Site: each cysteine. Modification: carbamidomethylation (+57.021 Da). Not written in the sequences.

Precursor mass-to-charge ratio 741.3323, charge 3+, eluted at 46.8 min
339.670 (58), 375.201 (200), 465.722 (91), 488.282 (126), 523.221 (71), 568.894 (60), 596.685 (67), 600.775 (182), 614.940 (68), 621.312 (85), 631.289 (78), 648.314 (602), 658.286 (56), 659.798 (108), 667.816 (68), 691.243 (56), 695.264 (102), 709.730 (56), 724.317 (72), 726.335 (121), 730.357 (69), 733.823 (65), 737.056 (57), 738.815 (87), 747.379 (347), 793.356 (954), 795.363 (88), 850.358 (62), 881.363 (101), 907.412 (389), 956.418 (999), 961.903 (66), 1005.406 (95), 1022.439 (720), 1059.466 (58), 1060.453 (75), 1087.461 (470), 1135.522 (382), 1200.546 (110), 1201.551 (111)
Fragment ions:
ion	m/z
b6++	339.670
y4	375.201
y5	488.282
int DYML	523.221
b10++	600.775
b5	621.312
y6-NH3	631.289
y6	648.314
b11++	658.286
y7-NH3	730.357
y7	747.379
b7	793.356
y8	907.412
b8	956.418
y9-NH3	1005.406
y9	1022.439
a9	1059.466
b9	1087.461
y10	1135.522
b10	1200.546
b10 13C	1201.551
Proposed sequence: RPHETGDYMLDCVCLGNGK - 0.99
Mods: only the fixed ones; Monoisotopic mass: 2220.9714 Da; Backbone bonds with an ion: 11 of 18

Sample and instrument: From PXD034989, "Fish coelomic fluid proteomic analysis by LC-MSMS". Cleavage enzyme: trypsin. Instrument used: timsTOF Pro.